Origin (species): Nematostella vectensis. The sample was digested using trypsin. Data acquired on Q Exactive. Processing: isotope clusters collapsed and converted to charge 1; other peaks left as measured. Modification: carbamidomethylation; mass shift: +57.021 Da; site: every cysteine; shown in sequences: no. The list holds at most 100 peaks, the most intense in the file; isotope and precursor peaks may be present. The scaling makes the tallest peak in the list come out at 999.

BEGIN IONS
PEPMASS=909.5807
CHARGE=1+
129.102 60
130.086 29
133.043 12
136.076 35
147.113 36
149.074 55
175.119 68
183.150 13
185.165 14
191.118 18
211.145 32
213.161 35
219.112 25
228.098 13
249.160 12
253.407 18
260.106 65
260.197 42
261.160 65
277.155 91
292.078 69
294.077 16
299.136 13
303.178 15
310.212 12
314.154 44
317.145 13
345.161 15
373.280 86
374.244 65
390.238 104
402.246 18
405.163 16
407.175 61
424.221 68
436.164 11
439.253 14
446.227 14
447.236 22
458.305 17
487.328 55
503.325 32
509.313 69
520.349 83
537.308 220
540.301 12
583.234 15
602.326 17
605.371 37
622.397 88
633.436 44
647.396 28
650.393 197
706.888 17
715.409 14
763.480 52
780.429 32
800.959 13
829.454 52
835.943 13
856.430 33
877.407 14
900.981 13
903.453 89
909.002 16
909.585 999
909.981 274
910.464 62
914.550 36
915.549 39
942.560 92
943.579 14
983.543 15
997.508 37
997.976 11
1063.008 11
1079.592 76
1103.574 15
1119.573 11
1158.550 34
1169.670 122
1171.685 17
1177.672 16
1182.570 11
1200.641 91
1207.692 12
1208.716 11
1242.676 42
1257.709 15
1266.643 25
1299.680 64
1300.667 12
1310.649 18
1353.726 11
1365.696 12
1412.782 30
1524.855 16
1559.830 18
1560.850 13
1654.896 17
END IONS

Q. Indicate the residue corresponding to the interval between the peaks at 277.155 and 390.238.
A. The match is leucine or isoleucine (L/I): gap 113.083, residue mass 113.084.

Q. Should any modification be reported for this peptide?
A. No modification to report.

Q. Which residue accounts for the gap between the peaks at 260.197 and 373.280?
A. That is a gap of 113.083, so it matches leucine or isoleucine (L/I) (residue mass 113.084).

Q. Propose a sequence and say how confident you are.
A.
1. IYLFLIK	0.95

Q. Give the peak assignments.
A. y1 147.113, y2 260.197, y3 373.280, y4 520.349, y5 633.436, b2 277.155, b3 390.238, b4 537.308, b5 650.393, b6 763.480, y1-18 129.102, y4-17 503.325, a2 249.160, a4 509.313, a5 622.397, precursor 909.585, LFL internal 374.244, YLF internal 424.221, LFLI internal 487.328, imm Y 136.076